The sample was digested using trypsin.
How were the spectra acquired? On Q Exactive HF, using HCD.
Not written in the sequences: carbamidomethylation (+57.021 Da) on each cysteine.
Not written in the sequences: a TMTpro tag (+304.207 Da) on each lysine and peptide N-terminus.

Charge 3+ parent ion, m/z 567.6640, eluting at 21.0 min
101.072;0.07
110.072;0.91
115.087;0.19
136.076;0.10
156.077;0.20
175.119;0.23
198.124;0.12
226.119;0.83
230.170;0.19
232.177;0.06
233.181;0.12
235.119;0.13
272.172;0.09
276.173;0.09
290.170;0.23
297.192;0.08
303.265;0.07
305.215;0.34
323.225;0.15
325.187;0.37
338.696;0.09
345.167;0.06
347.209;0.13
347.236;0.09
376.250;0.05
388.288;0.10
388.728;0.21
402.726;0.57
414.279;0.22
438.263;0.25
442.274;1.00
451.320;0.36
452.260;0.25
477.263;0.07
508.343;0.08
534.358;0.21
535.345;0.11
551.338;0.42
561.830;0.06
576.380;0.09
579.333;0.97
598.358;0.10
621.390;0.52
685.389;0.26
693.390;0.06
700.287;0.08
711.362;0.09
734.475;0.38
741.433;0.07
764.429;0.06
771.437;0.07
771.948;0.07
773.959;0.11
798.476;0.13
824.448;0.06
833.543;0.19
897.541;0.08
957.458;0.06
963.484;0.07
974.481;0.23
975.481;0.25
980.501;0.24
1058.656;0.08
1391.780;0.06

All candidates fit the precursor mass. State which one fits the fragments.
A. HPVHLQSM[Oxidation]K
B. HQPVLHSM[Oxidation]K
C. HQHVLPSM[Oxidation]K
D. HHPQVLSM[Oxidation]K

Best fit: D
Matched b and y ion counts: 4 for A, 4 for B, 4 for C and 12 for D.

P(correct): 0.99
Fragment matches: 442.27 -> b1, 579.33 -> b2, 110.07 -> imm H, 226.12 -> internal PQ, 402.73 -> b4^2, 621.39 -> y3-CH4SO, 551.34 -> a2, 734.48 -> y4-CH4SO, 325.19 -> internal PQV, 451.32 -> y1, 305.22 -> intact tag, 685.39 -> y3, 452.26 -> b5^2, 290.17 -> b2^2, 414.28 -> a1, 534.36 -> y2-CH4SO, 833.54 -> y5-CH4SO, 798.48 -> y4, 235.12 -> internal HP, 198.12 -> internal PQ-CO, 598.36 -> y2, 338.70 -> b3^2, 1058.66 -> y7-CH4SO, 897.54 -> y5, 101.07 -> imm Q, 561.83 -> y7^2